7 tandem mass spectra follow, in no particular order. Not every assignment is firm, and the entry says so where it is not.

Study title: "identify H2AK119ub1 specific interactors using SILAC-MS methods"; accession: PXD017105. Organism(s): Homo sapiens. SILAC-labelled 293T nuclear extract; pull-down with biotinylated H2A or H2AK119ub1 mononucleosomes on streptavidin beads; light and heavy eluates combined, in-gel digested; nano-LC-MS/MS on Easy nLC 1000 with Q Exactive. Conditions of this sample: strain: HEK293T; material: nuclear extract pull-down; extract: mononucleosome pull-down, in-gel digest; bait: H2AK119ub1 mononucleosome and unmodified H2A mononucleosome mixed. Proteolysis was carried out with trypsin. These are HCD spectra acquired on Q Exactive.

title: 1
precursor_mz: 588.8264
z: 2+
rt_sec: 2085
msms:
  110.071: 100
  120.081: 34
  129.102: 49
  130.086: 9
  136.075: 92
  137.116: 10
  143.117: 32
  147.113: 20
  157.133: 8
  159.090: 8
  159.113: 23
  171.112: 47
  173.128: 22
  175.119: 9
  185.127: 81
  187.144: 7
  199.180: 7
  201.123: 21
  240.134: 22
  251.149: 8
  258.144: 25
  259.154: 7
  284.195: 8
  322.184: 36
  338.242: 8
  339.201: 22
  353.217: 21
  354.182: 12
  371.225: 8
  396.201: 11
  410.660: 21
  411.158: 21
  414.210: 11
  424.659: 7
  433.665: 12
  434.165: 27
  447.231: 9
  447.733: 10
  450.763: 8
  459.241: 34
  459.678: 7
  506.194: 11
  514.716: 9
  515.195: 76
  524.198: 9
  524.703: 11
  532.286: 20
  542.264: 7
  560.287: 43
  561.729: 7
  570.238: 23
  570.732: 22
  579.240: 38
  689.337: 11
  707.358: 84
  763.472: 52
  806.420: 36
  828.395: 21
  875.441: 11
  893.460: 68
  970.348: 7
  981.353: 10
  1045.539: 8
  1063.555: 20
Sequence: LGLSVFTHHR(+10) (prob. 99%)
Marked peaks: {"110.071": "imm. H", "120.081": "imm. F", "143.117": "a_2", "171.112": "b_2", "173.128": "int LS-CO", "185.127": "y_1", "201.123": "int LS", "240.134": "int GLS-H2O", "258.144": "int GLS", "284.195": "b_3", "322.184": "y_2", "353.217": "b_4-H2O", "354.182": "y_5^2+", "371.225": "b_4", "447.231": "y_7^2+", "447.733": "y_7^2+ iso1", "459.241": "y_3", "532.286": "y_9^2+", "560.287": "y_4", "689.337": "y_5-H2O", "707.358": "y_5", "806.420": "y_6", "875.441": "y_7-H2O", "893.460": "y_7", "1045.539": "y_9-H2O", "1063.555": "y_9"}

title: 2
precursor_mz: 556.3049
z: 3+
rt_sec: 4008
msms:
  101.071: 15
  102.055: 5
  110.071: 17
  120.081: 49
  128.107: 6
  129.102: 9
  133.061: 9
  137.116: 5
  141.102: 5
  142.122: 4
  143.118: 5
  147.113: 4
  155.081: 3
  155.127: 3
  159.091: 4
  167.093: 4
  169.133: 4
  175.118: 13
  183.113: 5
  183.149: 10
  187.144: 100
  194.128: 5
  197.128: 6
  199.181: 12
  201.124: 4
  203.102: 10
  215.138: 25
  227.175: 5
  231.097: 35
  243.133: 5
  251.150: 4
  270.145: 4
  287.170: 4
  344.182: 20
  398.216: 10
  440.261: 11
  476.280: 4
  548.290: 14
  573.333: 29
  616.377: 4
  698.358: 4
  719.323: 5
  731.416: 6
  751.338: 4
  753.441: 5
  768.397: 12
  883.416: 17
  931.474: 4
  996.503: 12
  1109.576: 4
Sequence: TLTELILDAQEH(cam)VK (prob. 70%) or other (prob. 30%)
Marked peaks: {"101.071": "imm. Q", "102.055": "imm. E", "110.071": "imm. H", "129.102": "y_1-H2O", "147.113": "y_1", "187.144": "a_2", "197.128": "b_2-H2O", "215.138": "b_2", "344.182": "int LTE", "440.261": "y_3", "768.397": "y_6", "883.416": "y_7", "996.503": "y_8", "1109.576": "y_9"}

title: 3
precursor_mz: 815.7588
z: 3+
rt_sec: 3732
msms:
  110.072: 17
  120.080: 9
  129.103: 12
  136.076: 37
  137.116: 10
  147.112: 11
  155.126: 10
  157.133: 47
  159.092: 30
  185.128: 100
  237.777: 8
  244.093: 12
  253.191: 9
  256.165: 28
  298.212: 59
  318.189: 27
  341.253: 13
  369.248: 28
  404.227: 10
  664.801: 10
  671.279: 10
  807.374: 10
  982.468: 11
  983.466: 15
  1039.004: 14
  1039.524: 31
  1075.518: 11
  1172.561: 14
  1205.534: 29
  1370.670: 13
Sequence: LAIALGDAVNHPTPMAAAANEVYK(+8) (prob. 90%)
Marked peaks: {"110.072": "imm. H", "136.076": "imm. Y", "137.116": "y_1-H2O", "155.126": "y_1", "157.133": "a_2", "185.128": "b_2", "244.093": "int NE", "256.165": "int AIA", "298.212": "b_3", "318.189": "y_2", "341.253": "a_4", "369.248": "b_4", "982.468": "y_19^2+", "1039.004": "y_20^2+", "1075.518": "y_10", "1172.561": "y_11", "1370.670": "y_13"}

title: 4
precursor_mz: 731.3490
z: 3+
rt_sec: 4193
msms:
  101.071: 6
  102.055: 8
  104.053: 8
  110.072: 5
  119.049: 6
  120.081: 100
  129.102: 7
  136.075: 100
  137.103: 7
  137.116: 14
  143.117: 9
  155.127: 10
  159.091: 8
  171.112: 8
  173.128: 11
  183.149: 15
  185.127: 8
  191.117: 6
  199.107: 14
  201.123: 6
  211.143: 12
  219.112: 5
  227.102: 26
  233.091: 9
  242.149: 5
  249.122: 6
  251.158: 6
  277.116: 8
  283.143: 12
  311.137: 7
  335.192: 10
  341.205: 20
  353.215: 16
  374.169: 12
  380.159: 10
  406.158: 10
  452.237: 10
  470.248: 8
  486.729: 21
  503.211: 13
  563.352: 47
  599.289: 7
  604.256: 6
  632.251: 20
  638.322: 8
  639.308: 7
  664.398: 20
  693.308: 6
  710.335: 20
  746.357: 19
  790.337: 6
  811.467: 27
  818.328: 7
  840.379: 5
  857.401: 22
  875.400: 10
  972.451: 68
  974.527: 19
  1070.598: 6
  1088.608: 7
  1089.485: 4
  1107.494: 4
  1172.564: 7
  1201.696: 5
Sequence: NK(+8)QEMAFYSLPEFEEWK(+8) (prob. 99%)
Marked peaks: {"101.071": "imm. Q", "102.055": "imm. E", "104.053": "imm. M", "120.081": "imm. F", "136.075": "imm. Y", "137.116": "y_1-H2O", "155.127": "y_1", "159.091": "imm. W", "173.128": "int SL-CO", "183.149": "int LP-CO", "191.117": "int AF-CO", "199.107": "int PE-CO", "201.123": "int SL", "211.143": "int LP", "219.112": "int AF", "227.102": "int PE", "249.122": "int EF-CO", "251.158": "b_2", "277.116": "int EF", "283.143": "int FY-CO", "311.137": "int FY", "341.205": "y_2", "374.169": "int PEF", "406.158": "int EFE", "452.237": "y_3-H2O", "470.248": "y_3", "486.729": "y_7^2+", "503.211": "int PEFE", "599.289": "y_4", "632.251": "int PEFEE", "693.308": "b_6-NH3", "710.335": "b_6", "746.357": "y_5", "818.328": "int PEFEEW", "840.379": "b_7-NH3", "857.401": "b_7", "875.400": "y_6", "972.451": "y_7", "1089.485": "b_9-H2O", "1107.494": "b_9", "1172.564": "y_9"}

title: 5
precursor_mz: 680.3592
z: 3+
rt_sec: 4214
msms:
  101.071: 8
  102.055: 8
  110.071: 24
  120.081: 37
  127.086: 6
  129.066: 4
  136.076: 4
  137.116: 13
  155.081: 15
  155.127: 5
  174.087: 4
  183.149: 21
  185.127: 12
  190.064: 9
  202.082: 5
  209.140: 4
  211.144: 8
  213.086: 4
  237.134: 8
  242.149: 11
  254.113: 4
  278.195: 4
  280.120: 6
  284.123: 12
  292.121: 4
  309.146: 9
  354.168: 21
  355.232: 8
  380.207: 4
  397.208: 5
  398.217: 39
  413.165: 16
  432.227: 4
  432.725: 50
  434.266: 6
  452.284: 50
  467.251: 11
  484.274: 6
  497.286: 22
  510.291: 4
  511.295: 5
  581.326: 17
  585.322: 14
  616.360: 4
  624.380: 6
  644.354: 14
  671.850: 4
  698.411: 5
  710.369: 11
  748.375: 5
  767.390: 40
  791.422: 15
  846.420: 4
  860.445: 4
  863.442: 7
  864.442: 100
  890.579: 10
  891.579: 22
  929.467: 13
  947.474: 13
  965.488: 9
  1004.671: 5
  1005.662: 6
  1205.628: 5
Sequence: FLHVFFSSPLPGEEPIGR(+10) (prob. 99%)
Marked peaks: {"102.055": "imm. E", "110.071": "imm. H", "120.081": "imm. F", "127.086": "int PG-CO", "155.081": "int PG", "183.149": "int PL-CO", "185.127": "y_1", "209.140": "int HV-CO", "211.144": "int PL", "237.134": "int HV", "242.149": "y_2", "284.123": "int PGE", "355.232": "y_3", "380.207": "b_3-H2O", "397.208": "int LPGE", "398.217": "b_3", "413.165": "int PGEE", "432.725": "y_8^2+", "452.284": "y_4", "497.286": "b_4", "581.326": "y_5", "616.360": "a_5", "644.354": "b_5", "710.369": "y_6", "767.390": "y_7", "791.422": "b_6", "860.445": "b_7-H2O", "864.442": "y_8", "947.474": "b_8-H2O", "965.488": "b_8"}

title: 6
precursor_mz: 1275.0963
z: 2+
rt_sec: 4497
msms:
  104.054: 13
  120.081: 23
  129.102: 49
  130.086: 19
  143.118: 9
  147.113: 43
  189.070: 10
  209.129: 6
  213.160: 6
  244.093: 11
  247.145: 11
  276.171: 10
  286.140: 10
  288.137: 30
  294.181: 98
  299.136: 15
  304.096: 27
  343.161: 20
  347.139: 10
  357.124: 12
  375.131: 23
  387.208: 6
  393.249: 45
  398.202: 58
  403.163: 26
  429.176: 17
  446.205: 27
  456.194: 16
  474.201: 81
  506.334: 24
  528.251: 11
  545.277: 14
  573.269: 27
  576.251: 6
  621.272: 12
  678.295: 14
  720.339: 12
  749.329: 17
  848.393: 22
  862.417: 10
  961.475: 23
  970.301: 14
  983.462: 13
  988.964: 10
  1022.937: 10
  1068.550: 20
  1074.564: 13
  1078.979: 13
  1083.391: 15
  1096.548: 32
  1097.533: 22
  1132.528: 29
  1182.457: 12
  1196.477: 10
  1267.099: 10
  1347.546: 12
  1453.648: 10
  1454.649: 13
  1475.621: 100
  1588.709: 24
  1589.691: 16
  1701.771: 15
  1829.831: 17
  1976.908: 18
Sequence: VADGMVFGALLPC(cam)EEC(cam)SGQLVFK + a sodium ion in place of a proton (+21.982 Da) (site open) (prob. 90%)
Marked peaks: {"104.054": "imm. M", "120.081": "imm. F", "129.102": "y_1-H2O", "130.086": "y_1-NH3", "143.118": "a_2", "147.113": "y_1", "189.070": "int GM", "213.160": "int LV", "244.093": "int ADG", "247.145": "int VF", "276.171": "y_2-H2O", "286.140": "b_3", "288.137": "int GMV", "294.181": "y_2", "304.096": "int DGM", "343.161": "b_4", "375.131": "int ADGM", "393.249": "y_3", "403.163": "int DGMV", "446.205": "a_5", "456.194": "b_5-H2O", "474.201": "b_5", "506.334": "y_4", "545.277": "a_6", "573.269": "b_6", "720.339": "b_7", "848.393": "b_9", "961.475": "b_10", "988.964": "y_17^2+", "1074.564": "b_11", "1132.528": "y_20^2+", "1475.621": "y_12", "1588.709": "y_13", "1976.908": "y_17"}

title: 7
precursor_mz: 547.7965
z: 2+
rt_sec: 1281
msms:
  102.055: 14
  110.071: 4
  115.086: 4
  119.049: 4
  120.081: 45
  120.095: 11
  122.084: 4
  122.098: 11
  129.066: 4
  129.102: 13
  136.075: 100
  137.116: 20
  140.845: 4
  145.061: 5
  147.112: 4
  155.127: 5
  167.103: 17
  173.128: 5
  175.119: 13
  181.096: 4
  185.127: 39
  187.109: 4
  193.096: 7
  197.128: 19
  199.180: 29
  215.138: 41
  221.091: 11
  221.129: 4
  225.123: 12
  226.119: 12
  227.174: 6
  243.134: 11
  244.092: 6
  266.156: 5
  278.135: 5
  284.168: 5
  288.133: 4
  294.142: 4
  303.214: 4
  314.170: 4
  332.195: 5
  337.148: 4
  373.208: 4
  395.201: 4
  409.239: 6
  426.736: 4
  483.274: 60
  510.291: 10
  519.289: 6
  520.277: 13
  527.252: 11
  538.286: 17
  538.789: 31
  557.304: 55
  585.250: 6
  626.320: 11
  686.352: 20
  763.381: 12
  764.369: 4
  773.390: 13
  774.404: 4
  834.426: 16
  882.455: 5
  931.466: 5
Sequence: ELR(+10)EPQFR(+10) (prob. 99%)
Marked peaks: {"102.055": "a_1", "120.081": "imm. F", "185.127": "y_1", "215.138": "a_2", "225.123": "b_2-H2O", "226.119": "int PQ", "243.134": "b_2", "332.195": "y_2", "409.239": "b_3", "426.736": "y_6^2+", "483.274": "y_7^2+", "510.291": "a_4", "520.277": "b_4-H2O", "538.286": "b_4", "538.789": "precursor-H2O^2+", "557.304": "y_4", "686.352": "y_5"}